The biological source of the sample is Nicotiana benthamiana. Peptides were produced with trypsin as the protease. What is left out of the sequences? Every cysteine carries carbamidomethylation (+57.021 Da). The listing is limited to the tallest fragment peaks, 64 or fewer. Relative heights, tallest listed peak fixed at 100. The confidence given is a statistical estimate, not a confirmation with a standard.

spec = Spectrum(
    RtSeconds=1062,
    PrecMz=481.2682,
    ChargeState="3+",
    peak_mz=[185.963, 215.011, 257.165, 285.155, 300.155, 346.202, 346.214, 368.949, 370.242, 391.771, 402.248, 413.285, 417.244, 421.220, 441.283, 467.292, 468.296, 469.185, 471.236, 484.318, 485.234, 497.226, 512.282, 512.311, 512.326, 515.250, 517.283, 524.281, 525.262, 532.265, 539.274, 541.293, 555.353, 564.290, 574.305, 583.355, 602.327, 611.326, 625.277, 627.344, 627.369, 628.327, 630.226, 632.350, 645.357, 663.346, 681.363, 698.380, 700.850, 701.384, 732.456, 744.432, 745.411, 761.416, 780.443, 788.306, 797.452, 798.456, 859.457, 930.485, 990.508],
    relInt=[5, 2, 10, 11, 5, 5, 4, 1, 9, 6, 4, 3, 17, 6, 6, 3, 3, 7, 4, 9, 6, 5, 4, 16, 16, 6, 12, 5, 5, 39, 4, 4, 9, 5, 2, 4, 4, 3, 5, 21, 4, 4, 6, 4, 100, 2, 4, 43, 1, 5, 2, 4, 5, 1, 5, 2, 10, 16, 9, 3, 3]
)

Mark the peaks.
y3 +AQK	346.214
y4 +A	417.244
y5 +D	532.265
y6 +L	645.357
y7 +V	744.432
y8 +D	859.457
y9 +A	930.485
b4	370.242
b5 +A	441.283
b6 +A	512.326
b7 +A	583.355
b8 +D	698.380
b9 +V	797.452
y5-NH3	515.250
y6-H2O	627.344
y6-NH3	628.327
y8-H2O++	421.220
b8-NH3	681.363
a5	413.285
internal-AAAA	285.155
internal-LDA	300.155

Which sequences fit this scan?
1) KVAAAAADVLDAAQK	very strong, 99%

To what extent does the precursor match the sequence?
The calculated m/z equals 481.2718; accordingly, the error equals -7.5 ppm.